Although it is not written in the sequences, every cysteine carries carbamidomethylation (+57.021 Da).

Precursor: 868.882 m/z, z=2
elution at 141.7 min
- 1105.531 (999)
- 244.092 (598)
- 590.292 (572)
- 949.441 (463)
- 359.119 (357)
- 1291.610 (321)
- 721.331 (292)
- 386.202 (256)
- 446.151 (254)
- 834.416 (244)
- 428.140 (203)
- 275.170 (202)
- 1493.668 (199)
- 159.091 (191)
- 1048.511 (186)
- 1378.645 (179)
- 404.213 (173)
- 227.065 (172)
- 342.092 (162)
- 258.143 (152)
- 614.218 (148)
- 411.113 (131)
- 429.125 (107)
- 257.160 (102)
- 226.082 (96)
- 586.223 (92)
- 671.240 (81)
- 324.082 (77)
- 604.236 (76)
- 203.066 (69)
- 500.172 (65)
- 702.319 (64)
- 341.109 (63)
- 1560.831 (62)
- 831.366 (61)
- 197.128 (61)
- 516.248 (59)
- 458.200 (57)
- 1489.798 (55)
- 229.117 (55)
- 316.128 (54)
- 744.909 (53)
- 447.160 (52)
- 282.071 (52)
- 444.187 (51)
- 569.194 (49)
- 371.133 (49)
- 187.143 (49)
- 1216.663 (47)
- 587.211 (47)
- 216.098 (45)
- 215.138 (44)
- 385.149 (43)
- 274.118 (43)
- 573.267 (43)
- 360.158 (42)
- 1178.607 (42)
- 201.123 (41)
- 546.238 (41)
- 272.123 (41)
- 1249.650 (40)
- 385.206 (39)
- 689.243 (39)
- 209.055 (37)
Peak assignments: 1105.531 = y9, 244.092 = b2, 590.292 = y4, 949.441 = y7, 359.119 = b3, 1291.610 = y10, 721.331 = y5, 386.202 = y3-H2O, 446.151 = b4, 834.416 = y6, 428.140 = b4-H2O, 275.170 = y2, 1493.668 = y12, 159.091 = imm. W, 1048.511 = y8, 1378.645 = y11, 404.213 = y3, 227.065 = b2-NH3, 342.092 = b3-NH3, 258.143 = y2-NH3, 614.218 = b5-H2O, 429.125 = b4-NH3, 257.160 = y2-H2O, 226.082 = b2-H2O, 671.240 = b6-H2O, 203.066 = int(DS), 341.109 = b3-H2O, 516.248 = y8-NH3²⁺, 458.200 = int(WGVD), 229.117 = int(DL), 316.128 = int(WE), 444.187 = int(WEQ), 216.098 = a2, 274.118 = int(SW), 573.267 = y4-NH3, 360.158 = int(DLM), 201.123 = int(DL-CO), 546.238 = int(DLMW), 272.123 = int(GVD), 385.206 = int(GVDL), 689.243 = b6
Putative peptide: DQDSWGVDLMWEQK (near certain)
PTMs: none
Formula: C76H109N19O26S
Theoretical neutral mass: 1735.7512 Da
Protein match: Porin (aq_1862, O67714)
Protein positions: 256-269
Protein's organism: Aquifex aeolicus
Residues whose order the peaks leave open: D1-Q2, Q13-K14

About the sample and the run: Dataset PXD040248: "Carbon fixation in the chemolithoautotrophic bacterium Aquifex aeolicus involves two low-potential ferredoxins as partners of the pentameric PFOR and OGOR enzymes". Organism(s): Aquifex aeolicus. Experimental condition: strain: VF5; material: cells; medium: SME mineral medium with thiosulfate under H2/CO2; time: late exponential phase; extract: total protein extract (5% SDS), S-Trap digestion. Digestion was done with trypsin. Acquisition details: instrument Q Exactive, fragmentation HCD.